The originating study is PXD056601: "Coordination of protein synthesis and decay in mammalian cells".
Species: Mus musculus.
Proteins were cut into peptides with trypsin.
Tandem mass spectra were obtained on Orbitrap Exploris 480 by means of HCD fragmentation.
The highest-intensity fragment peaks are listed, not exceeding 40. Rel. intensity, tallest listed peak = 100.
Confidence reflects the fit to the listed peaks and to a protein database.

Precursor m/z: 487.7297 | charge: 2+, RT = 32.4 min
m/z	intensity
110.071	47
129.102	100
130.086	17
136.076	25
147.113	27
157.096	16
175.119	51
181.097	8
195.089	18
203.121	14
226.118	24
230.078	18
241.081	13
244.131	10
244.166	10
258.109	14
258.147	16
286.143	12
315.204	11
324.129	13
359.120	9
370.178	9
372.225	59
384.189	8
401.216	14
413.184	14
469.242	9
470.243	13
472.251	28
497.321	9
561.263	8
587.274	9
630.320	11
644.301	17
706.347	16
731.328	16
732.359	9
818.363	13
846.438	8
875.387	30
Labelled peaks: 129.102 = a2 | 175.119 = y1 | 875.387 = y9 | 472.251 = y4 | 226.118 = b3-H2O | 644.301 = y6 | 157.096 = b2 | 731.328 = y7 | 401.216 = y3 | 818.363 = y8 | 244.131 = b3 | 587.274 = y5 | 370.178 = b5-H2O | 384.189 = y3-NH3
Proposed peptides:
1. VGSSGDAPER - almost certain, 99%
Modifications: none | Formula: C38H63N13O17 | Theoretical neutral mass: 973.4465 Da | Share of listed intensity explained: 45% | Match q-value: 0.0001 | Observed mass: 973.445 Da